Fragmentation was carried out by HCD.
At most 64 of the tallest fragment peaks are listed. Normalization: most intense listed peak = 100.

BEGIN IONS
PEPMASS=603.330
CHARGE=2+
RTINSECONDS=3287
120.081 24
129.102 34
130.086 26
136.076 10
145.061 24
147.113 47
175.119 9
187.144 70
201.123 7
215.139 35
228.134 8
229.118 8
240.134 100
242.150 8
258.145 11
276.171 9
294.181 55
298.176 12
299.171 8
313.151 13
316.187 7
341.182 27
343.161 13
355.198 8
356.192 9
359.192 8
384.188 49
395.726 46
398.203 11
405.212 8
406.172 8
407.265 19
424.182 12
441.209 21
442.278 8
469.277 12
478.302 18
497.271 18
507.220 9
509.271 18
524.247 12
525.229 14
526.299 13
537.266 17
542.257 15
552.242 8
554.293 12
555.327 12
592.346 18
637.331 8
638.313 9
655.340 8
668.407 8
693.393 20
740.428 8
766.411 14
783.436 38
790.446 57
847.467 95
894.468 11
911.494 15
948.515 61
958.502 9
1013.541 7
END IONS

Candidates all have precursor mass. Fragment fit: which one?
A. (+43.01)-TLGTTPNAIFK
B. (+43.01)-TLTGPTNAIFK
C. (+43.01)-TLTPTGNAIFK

B fits best. Matched b and y ions per candidate: 10 for A, 13 for B and 10 for C.

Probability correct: 99%
Annotated peaks: 147.11 y1 +K, 294.18 y2 +F, 407.27 y3 +I, 478.30 y4 +A, 592.35 y5 +N, 693.39 y6 +T, 790.45 y7 +P, 395.73 y7^2+, 847.47 y8 +G, 948.52 y9 +T, 145.06 b1 +(+43.01)-T, 258.15 b2 +L, 359.19 b3 +T, 129.10 y1-H2O, 130.09 y1-NH3, 276.17 y2-H2O, 240.13 b2-H2O, 341.18 b3-H2O, 398.20 b4-H2O, 894.47 b9-H2O, 187.14 int LT-CO, 215.14 int LT, 299.17 int NAI, 313.15 int PTN, 384.19 int PTNA, 497.27 int PTNAI, 120.08 F immonium